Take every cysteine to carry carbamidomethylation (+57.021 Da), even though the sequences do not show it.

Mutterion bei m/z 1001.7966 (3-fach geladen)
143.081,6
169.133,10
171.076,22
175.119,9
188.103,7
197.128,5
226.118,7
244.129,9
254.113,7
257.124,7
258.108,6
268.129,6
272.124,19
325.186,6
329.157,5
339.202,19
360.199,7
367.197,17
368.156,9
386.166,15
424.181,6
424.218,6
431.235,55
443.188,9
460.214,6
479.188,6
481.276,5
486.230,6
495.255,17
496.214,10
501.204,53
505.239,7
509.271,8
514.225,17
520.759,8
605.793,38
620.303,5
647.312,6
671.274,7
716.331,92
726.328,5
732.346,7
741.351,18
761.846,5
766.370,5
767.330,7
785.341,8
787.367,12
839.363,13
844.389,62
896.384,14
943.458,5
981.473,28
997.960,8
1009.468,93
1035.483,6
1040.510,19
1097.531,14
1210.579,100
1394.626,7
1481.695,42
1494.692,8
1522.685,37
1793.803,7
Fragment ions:
mz,ion
175.119,y1
360.199,y3
431.235,y4
716.331,y7
787.367,y8
844.389,y9
943.458,y10
1040.510,y11
520.759,y11^2
1097.531,y12
1210.579,y13
605.793,y13^2
1481.695,y16
741.351,y16^2
997.960,y22^2
329.157,b3
501.204,b5
671.274,b7
839.363,b9
896.384,b10
1009.468,b11
505.239,b11^2
1394.626,b15
726.328,b16^2
1522.685,b17
761.846,b17^2
1793.803,b20
647.312,y14-H2O^2
732.346,y16-H2O^2
981.473,a11
1494.692,a17
143.081,internal-P(ox)G-CO
169.133,internal-PV-CO
171.076,internal-P(ox)G
197.128,internal-PV
226.118,internal-GPA
254.113,internal-P(ox)GT-H2O
257.124,internal-QGA
258.108,internal-P(ox)GS
268.129,internal-P(ox)GP
272.124,internal-P(ox)GT
325.186,internal-PVGA
339.202,internal-PAGL
367.197,internal-P(ox)GPV
386.166,internal-P(ox)GSQ
424.218,internal-P(ox)GPVG
443.188,internal-P(ox)GSQG
495.255,internal-P(ox)GPVGA
509.271,internal-P(ox)GPAGL
514.225,internal-P(ox)GSQGA
Peptide call: GDRGDP(ox)GPAGLP(ox)GSQGAP(ox)GTP(ox)GPVGAP(ox)GDAGQR
Confidence: medium

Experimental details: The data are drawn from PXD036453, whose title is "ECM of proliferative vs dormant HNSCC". Organisms in this study: Homo sapiens and Mus musculus. Experimental condition: strain: HEp3; material: tumor xenograft; health: head and neck squamous cell carcinoma; tumor state: proliferative; extract: decellularized ECM-enriched insoluble fraction. The proteins had been digested by trypsin. These spectra were measured on LTQ Orbitrap Velos.